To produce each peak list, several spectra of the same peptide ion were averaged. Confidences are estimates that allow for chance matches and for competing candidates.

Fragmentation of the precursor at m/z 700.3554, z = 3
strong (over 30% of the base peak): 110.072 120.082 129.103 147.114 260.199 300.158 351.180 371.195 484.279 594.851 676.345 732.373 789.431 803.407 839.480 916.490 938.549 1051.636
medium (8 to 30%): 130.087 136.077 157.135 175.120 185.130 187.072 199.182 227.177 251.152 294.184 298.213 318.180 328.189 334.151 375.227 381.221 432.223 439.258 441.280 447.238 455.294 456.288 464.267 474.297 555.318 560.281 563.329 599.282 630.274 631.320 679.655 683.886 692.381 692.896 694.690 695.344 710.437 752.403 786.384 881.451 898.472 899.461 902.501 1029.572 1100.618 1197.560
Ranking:
#1 QRYLDLISNDESRNTFK (0.90)
Formula: C90H143N27O31
Peak assignments:
mz,ion
120.082,F immonium
129.103,y1-H2O
130.087,y1-NH3
136.077,Y immonium
147.114,y1
294.184,y2
432.223,y7-H2O++
455.294,internal LDLI
599.282,y10++
676.345,b5
694.690,precursor-NH3+++
752.403,y6
789.431,b6
881.451,y7
1197.560,y10

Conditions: The origin of the sample is Escherichia coli. Frag. method: HCD.